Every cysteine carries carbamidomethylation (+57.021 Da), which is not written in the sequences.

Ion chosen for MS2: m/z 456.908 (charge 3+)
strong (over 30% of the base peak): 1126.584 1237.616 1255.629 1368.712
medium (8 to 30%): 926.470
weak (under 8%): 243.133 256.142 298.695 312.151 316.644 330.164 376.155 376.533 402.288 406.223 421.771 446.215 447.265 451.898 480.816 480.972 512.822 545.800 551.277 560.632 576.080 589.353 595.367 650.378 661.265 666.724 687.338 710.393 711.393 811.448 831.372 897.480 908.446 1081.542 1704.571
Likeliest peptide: IEK[Lactyl]DTDGHLIR (prob. 90%)
Mods: lactylation on K3
Chemical formula: C58H97N17O21
Calculated monoisotopic mass: 1367.7045 Da
Protein: Na(+)/H(+) exchange regulatory cofactor NHE-RF3 (Pdzk1, Q9JIL4)
Species: Mus musculus
Order not shown by the fragments: H8-R11
Fragment annotation:
- precursor, 1368.712
- y9, 1126.584
- y10, 1255.629
- y10-H2O, 1237.616
- y8, 926.470
- y7, 811.448
- y5, 595.367
- b2, 243.133
- b7, 831.372
- y6, 710.393
- b5²⁺, 330.164
- y7²⁺, 406.223

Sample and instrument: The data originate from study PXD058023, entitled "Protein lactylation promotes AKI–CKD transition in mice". The sample was obtained from Mus musculus. Conditions of this sample: material: kidney. Protease used: trypsin. Instrument used: timsTOF Pro. Fragment peaks have been charge-reduced to 1+ wherever their charge could be determined.